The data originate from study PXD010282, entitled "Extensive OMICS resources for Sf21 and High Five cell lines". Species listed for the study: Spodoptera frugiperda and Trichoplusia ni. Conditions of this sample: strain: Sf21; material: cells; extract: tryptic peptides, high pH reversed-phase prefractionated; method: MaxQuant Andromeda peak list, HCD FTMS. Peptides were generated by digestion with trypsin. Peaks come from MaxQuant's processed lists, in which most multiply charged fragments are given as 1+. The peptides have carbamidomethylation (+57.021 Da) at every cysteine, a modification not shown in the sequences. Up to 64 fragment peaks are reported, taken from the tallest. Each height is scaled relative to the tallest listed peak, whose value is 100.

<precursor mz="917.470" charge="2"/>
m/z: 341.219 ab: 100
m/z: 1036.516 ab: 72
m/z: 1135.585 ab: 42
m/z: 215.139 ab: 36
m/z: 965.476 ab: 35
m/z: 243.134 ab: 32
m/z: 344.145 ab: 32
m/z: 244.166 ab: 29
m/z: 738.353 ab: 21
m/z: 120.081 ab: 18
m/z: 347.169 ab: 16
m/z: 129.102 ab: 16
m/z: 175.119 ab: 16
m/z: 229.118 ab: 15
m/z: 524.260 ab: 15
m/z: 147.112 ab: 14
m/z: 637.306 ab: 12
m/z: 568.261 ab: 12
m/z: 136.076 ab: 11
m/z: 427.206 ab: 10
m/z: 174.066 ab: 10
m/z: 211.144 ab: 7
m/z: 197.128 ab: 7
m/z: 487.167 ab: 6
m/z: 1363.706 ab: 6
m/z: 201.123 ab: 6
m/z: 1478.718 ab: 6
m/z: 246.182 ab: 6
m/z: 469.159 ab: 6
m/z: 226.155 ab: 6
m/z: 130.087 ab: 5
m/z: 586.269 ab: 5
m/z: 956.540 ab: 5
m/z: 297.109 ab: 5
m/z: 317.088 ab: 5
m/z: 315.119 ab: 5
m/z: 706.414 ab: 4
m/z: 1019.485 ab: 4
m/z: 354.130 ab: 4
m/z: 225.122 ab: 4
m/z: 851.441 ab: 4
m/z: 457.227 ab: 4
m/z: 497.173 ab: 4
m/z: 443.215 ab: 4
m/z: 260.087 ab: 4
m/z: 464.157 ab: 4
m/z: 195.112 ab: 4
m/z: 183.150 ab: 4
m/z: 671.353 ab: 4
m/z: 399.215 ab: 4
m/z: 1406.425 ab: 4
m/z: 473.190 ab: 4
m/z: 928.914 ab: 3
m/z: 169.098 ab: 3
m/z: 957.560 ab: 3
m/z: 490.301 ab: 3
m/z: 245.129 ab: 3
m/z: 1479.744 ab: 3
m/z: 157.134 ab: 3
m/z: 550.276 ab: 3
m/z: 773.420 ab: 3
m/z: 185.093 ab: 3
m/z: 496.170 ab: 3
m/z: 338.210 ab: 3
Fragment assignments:
175.119,y1
550.276,y4
637.306,y5
738.353,y6
851.441,y7
965.476,y8
1036.516,y9
1135.585,y10
1363.706,y12
1478.718,y13
243.134,b2
586.269,b5
1019.485,y9-NH3
225.122,b2-H2O
338.210,b3-H2O
568.261,b5-H2O
215.139,a2
201.123,LD-CO internal
229.118,LD internal
344.145,LDD internal
443.215,DDLV internal
457.227,ILDD internal
Assignment: EILDDLVANLTSGQW[Trp->Kynurenin]R, good
Chemical formula: C79H128N22O28; Monoisotopic mass: 1832.9268 Da; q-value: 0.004